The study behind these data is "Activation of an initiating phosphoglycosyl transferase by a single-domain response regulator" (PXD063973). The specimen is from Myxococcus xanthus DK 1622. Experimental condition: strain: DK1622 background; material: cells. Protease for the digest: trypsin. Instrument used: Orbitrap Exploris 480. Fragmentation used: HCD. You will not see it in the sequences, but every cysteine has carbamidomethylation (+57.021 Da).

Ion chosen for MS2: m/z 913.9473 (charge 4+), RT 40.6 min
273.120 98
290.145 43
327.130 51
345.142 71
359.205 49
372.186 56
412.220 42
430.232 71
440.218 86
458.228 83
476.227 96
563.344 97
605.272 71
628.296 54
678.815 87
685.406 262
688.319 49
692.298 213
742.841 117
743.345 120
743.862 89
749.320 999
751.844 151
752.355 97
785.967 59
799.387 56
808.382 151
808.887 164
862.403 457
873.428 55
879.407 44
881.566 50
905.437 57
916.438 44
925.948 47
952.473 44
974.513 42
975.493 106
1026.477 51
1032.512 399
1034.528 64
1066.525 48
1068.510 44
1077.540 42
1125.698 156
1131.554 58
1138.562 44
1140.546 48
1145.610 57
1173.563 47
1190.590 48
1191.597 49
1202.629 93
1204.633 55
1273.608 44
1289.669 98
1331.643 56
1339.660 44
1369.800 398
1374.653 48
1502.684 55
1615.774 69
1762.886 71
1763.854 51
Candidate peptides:
  SGQVATDHTGATFTQLFSANTDLSGLGLIGSEWDR (confident)
Modifications: none
Calculated monoisotopic mass: 3651.7441 Da
Error: +4.4 ppm
Backbone bonds with an ion: 18 of 34
Protein match: Pentapeptide repeat protein (MXAN_5913, Q1CZX3)
Observed mass: 3651.760 Da
Labelled peaks:
- 749.320: y6
- 862.403: y7
- 1032.512: y9
- 692.298: y5
- 808.887: b16^2+ isotope
- 808.382: b16^2+
- 751.844: b15^2+
- 743.345: b15-17^2+
- 742.841: b15-18^2+
- 975.493: y8
- 1289.669: y12
- 273.120: b3
- 476.227: y3
- 1202.629: y11
- 678.815: b14-18^2+
- 605.272: y4
- 1615.774: b16
- 1131.554: y21-17^2+
- 1145.610: y10
- 799.387: b16-18^2+
- 372.186: b4
- 1502.684: b15
- 628.296: b13-18^2+
- 1374.653: b14
- 1190.590: y22^2+
- 1173.563: b23-18^2+
- 1339.660: b27^2+
- 879.407: b9-18
- 1068.510: b21^2+
- 916.438: b18-18^2+
- 290.145: y2